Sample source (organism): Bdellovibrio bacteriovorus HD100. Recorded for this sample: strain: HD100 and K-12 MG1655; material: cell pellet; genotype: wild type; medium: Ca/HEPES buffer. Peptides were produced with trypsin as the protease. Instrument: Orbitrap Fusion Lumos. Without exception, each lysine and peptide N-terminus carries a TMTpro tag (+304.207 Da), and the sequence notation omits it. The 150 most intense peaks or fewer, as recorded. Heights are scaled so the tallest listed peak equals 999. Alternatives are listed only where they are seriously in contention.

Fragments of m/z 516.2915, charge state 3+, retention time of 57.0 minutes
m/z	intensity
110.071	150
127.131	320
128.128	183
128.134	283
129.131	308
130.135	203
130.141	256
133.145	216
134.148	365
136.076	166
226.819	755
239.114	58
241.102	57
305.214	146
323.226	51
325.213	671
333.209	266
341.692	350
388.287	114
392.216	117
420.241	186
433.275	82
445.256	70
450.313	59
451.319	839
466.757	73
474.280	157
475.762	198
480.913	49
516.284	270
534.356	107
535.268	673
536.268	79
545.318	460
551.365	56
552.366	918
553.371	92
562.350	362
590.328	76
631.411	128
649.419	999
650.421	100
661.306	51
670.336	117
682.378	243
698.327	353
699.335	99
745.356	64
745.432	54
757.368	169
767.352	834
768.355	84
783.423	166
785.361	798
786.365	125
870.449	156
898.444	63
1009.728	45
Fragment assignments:
  451.319 y1 +K
  552.366 y2 +T
  649.419 y3 +P
  325.213 y3 2+
  420.241 b1 +D
  535.268 b2 +D
  698.327 b3 +Y
  785.361 b4 +S
  898.444 b5 +L
  534.356 y2-H2O
  631.411 y3-H2O
  767.352 b4-H2O
  670.336 a3
  757.368 a4
  870.449 a5
  136.076 imm(Y)
  305.214 tag ion
  127.131 reporter ion
  128.128 reporter ion
  128.134 reporter ion
  129.131 reporter ion
  130.135 reporter ion
  130.141 reporter ion
  133.145 reporter ion
  134.148 reporter ion
  536.268 b2 iso1
  553.371 y2 iso1
  650.421 y3 iso1
  699.335 b3 iso1
  768.355 b4-H2O iso1
  786.365 b4 iso1
Peptide call: DDYSLPTK
ID confidence: high, 99%
Mods: only the fixed ones; Calculated monoisotopic mass: 1545.8536 Da; Mass error: -0.6 ppm; Explained intensity: 69%; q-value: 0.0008; Source protein: Universal stress protein (Bd3193, Q6MIG5); Location: 151-158; Taxon: Bdellovibrio bacteriovorus; Residues whose order the peaks leave open: none